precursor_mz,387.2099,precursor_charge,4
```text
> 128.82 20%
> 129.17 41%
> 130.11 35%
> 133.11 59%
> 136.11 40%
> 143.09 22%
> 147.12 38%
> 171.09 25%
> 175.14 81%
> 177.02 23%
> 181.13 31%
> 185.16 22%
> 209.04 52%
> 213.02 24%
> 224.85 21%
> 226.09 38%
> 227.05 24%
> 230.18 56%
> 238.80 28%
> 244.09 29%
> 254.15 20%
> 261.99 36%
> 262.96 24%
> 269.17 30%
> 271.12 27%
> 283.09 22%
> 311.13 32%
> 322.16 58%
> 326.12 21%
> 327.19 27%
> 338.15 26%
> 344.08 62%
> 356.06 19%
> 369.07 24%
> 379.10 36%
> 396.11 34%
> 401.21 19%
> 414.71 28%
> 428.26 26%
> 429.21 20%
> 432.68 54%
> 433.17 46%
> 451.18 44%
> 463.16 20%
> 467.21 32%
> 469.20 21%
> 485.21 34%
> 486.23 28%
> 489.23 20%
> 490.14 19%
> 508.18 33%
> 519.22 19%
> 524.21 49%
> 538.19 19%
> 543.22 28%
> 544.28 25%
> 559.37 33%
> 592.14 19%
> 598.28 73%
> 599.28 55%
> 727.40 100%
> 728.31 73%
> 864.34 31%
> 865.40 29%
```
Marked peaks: 175.14 is y1 +R, 322.16 is y2 +F, 485.21 is y3 +Y, 598.28 is y4 +L, 727.40 is y5 +E, 864.34 is y6 +H, 432.68 is y6^2, 230.18 is b2 +TK, 344.08 is b3 +N, 467.21 is y3-18, 326.12 is b3-18, 327.19 is b3-17, 136.11 is imm Y
Possible sequences:
1. TKNPGLAHELYFR (prob. 0.99)
Molecular formula: C71H108N20O19 | Theoretical neutral mass: 1544.8100 Da | Error: +0.3 ppm | Explained intensity: 30% | Bond coverage: 8 of 12 | Protein match: peptidylprolyl isomerase (Tery_1353, Q116A8) | Protein positions: 126-138 | Observed mass: 1544.810 Da | Stretches of unproven order: T1-K2, P4-A7

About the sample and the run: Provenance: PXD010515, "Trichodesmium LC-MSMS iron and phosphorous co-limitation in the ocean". Taxonomy: Trichodesmium erythraeum IMS101. Recorded for this sample: strain: IMS101. Proteolytic enzyme: trypsin. Measurements were performed with Orbitrap Fusion as the instrument. Fragment m/z values are accurate only to about 0.5.